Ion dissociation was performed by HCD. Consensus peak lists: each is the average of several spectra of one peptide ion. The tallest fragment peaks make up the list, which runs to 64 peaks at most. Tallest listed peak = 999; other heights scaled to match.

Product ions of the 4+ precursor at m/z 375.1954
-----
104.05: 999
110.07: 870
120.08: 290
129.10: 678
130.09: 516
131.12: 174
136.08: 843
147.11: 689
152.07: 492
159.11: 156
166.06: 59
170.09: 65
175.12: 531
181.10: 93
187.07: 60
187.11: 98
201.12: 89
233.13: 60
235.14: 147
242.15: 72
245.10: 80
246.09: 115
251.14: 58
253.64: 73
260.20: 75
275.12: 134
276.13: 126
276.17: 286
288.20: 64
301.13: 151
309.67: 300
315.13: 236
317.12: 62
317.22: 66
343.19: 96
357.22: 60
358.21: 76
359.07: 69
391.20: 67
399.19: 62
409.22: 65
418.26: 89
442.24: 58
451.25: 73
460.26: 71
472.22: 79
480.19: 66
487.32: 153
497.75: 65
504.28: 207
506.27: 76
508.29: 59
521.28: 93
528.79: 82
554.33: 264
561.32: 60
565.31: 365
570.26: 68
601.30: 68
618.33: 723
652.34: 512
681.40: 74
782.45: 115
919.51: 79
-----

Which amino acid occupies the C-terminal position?
Lysine (K).

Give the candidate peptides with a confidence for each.
VYY[Oxidation]HHTGHIGGIK
Confidence: 99%

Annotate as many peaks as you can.
ion	m/z
imm. H	110.07
y1-H2O	129.10
y1-NH3	130.09
imm. Y	136.08
y1	147.11
y3^2	159.11
a2	235.14
y2	260.20
y11^4	309.67
y3	317.22
internal TGHI	409.22
y9-H2O^2	451.25
y9^2	460.26
internal YY[Oxidation]H	480.19
y5	487.32
y10^2	528.79
y7	681.40
y8	782.45
y9	919.51